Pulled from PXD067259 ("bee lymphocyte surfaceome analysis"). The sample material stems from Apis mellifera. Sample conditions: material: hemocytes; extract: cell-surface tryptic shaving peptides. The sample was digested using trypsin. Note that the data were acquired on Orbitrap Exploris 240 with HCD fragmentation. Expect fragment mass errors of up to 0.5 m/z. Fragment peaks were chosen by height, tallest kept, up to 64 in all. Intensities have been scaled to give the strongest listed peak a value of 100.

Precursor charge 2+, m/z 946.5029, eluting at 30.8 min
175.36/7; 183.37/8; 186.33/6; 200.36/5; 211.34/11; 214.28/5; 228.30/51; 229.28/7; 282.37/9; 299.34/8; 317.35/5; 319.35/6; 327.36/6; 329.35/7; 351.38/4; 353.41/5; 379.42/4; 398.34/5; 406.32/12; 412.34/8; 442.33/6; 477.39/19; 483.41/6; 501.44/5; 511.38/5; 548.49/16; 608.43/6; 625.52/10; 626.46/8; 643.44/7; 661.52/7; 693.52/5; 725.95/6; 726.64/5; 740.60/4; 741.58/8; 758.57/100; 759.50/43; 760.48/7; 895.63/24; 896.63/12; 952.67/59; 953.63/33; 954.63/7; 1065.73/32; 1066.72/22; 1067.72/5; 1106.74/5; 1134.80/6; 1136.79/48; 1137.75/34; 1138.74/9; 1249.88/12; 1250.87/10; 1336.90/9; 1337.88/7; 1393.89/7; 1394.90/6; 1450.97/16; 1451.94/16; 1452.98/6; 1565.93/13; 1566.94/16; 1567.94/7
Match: LNVDGGSIALGHPLAASGSR
P(correct): 99%
PTMs: none
Calculated mass: 1890.9912 Da
Share of listed intensity explained: 80%
Backbone bonds with an ion: 17 of 19
Source protein: 3-ketoacyl-CoA thiolase, mitochondrial (408291, A0A7M7R2I6)
Position in protein: 343-362
Taxon: Apis mellifera
Observed mass: 1890.991 Da
Residues whose order the peaks leave open: L1-N2, G18-S19
Assignments:
y1: 175.36
a2: 200.36
b2-17: 211.34
b2: 228.30
a3: 299.34
y3: 319.35
b3: 327.36
y4: 406.32
b4: 442.33
y5: 477.39
y6: 548.49
b7-18 or y13^2: 625.52
b7: 643.44
y7: 661.52
y8-18: 740.60
y8-17: 741.58
y8: 758.57
y8 13C: 759.50
y9: 895.63
y9 13C: 896.63
y10: 952.67
y10 13C: 953.63
y11: 1065.73
y11 13C: 1066.72
a12: 1106.74
b12: 1134.80
y12: 1136.79
y12 13C: 1137.75
y13: 1249.88
y13 13C: 1250.87
y14: 1336.90
y14 13C: 1337.88
y15: 1393.89
y15 13C: 1394.90
y16: 1450.97
y16 13C: 1451.94
y17: 1565.93